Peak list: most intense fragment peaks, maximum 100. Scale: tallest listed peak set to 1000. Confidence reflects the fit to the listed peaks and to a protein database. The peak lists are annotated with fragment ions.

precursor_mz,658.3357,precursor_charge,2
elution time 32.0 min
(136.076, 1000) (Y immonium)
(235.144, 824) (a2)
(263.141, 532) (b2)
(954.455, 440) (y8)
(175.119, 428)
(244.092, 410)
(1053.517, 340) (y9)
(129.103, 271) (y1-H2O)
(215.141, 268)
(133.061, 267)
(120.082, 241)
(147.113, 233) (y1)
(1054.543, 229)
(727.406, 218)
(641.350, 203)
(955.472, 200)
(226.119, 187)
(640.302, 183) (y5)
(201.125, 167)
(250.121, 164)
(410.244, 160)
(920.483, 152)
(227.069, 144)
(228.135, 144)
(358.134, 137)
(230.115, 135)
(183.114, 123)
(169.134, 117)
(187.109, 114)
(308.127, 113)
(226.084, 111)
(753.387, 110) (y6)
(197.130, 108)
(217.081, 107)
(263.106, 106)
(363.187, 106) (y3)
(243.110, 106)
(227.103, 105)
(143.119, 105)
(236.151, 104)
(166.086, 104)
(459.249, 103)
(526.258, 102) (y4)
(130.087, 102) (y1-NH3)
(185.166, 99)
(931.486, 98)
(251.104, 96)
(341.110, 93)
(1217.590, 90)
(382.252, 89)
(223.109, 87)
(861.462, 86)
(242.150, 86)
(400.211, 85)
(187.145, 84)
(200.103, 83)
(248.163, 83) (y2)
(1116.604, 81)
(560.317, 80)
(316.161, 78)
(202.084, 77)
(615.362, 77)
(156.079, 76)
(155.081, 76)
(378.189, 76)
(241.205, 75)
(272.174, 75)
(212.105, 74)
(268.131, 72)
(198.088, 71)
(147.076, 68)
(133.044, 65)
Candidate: VYVSNLNYDTK
Conf.: secure
Molecular formula: C59H90N14O20
Calculated mass: 1314.6456 Da
Backbone bonds with an ion: 8 of 10
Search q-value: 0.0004
Neutral mass: 1314.657 Da
Order taken from the database: V1-Y2, S4-N5

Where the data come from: Recorded for this sample: organism: Turritopsis sp; material: early stolon; treatment: mechanical injury. Digestion enzyme: trypsin. Fragment spectra were generated by HCD and measured on LTQ Orbitrap.